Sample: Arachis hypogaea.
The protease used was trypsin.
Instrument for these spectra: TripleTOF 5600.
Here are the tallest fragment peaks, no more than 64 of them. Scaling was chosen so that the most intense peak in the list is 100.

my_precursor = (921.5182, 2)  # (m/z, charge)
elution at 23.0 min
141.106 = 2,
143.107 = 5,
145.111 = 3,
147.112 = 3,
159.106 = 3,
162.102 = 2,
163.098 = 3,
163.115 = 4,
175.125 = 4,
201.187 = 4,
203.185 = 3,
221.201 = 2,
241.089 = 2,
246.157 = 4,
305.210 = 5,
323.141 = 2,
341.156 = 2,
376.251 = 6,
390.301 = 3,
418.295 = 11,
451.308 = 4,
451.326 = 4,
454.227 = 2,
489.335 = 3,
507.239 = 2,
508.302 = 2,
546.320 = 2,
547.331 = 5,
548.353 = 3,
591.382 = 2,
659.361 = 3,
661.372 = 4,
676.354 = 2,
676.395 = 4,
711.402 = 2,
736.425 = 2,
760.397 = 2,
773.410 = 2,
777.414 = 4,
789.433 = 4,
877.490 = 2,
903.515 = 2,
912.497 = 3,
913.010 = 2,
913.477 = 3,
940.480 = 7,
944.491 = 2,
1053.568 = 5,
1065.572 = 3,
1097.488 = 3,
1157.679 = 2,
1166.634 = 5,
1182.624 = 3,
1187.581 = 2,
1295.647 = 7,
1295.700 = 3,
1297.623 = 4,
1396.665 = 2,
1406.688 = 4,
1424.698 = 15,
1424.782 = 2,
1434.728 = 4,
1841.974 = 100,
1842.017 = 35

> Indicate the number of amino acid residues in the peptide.
Residue count: 14.

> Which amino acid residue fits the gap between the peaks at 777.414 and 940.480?
The interval measures 163.066 and matches tyrosine (Y), residue mass 163.063.

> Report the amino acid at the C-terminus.
Arginine, written R.

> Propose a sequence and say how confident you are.
[+304.2054]-LEGGQLYTPAYVAR
Match probability: 99%

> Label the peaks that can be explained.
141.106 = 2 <n/a>,
143.107 = 5 <n/a>,
145.111 = 3 <n/a>,
147.112 = 3 <n/a>,
159.106 = 3 <n/a>,
162.102 = 2 <n/a>,
163.098 = 3 <n/a>,
163.115 = 4 <n/a>,
175.125 = 4 <n/a>,
201.187 = 4 <n/a>,
203.185 = 3 <n/a>,
221.201 = 2 <n/a>,
241.089 = 2 <n/a>,
246.157 = 4 <y2>,
305.210 = 5 <intact tag>,
323.141 = 2 <n/a>,
341.156 = 2 <n/a>,
376.251 = 6 <n/a>,
390.301 = 3 <a1>,
418.295 = 11 <b1>,
451.308 = 4 <n/a>,
451.326 = 4 <n/a>,
454.227 = 2 <n/a>,
489.335 = 3 <n/a>,
507.239 = 2 <n/a>,
508.302 = 2 <n/a>,
546.320 = 2 <n/a>,
547.331 = 5 <b2>,
548.353 = 3 <n/a>,
591.382 = 2 <n/a>,
659.361 = 3 <y6-17>,
661.372 = 4 <b4>,
676.354 = 2 <n/a>,
676.395 = 4 <n/a>,
711.402 = 2 <n/a>,
736.425 = 2 <n/a>,
760.397 = 2 <y7-17>,
773.410 = 2 <n/a>,
777.414 = 4 <y7>,
789.433 = 4 <b5>,
877.490 = 2 <n/a>,
903.515 = 2 <n/a>,
912.497 = 3 <parent-18^2>,
913.010 = 2 <parent-17^2>,
913.477 = 3 <n/a>,
940.480 = 7 <y8>,
944.491 = 2 <n/a>,
1053.568 = 5 <y9>,
1065.572 = 3 <b7>,
1097.488 = 3 <n/a>,
1157.679 = 2 <n/a>,
1166.634 = 5 <b8>,
1182.624 = 3 <n/a>,
1187.581 = 2 <n/a>,
1295.647 = 7 <y12>,
1295.700 = 3 <n/a>,
1297.623 = 4 <n/a>,
1396.665 = 2 <n/a>,
1406.688 = 4 <y13-18>,
1424.698 = 15 <y13>,
1424.782 = 2 <n/a>,
1434.728 = 4 <n/a>,
1841.974 = 100 <n/a>,
1842.017 = 35 <n/a>

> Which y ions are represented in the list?
y2, y7, y8, y9, y12 and y13.

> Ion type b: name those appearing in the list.
b1, b2, b4, b5, b7 and b8.